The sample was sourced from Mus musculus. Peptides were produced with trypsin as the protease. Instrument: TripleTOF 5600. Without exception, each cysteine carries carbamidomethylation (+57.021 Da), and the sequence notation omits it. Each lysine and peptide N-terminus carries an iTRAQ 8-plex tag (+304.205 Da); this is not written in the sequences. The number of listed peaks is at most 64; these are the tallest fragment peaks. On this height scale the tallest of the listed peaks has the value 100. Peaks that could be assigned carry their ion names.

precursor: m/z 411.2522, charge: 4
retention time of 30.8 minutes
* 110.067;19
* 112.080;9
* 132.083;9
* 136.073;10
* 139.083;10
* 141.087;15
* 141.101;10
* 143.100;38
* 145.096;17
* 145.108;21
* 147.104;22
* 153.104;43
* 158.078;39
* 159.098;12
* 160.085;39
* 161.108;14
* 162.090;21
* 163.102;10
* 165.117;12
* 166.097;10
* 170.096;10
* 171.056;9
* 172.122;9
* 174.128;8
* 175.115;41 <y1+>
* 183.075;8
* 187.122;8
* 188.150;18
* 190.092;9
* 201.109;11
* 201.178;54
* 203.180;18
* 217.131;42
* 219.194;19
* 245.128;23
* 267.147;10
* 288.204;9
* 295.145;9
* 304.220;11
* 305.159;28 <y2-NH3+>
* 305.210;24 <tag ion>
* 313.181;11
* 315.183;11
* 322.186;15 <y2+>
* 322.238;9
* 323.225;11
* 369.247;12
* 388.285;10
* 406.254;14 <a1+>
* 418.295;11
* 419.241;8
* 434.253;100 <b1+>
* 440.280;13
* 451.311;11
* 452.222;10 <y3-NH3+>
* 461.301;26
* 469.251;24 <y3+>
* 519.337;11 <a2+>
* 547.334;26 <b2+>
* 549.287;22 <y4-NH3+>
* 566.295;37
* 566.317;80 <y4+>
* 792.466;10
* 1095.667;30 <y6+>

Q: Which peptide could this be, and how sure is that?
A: ELPKPFFR (prob. 99%)

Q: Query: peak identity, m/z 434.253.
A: Ion: b1+. m/z: 434.253. Corresponds to the first residue (E), charge 1+.

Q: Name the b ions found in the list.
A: b1 and b2.

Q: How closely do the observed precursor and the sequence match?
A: Calc. m/z 411.2539, error -4.1 ppm.

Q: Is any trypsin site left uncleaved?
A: No missed cleavages.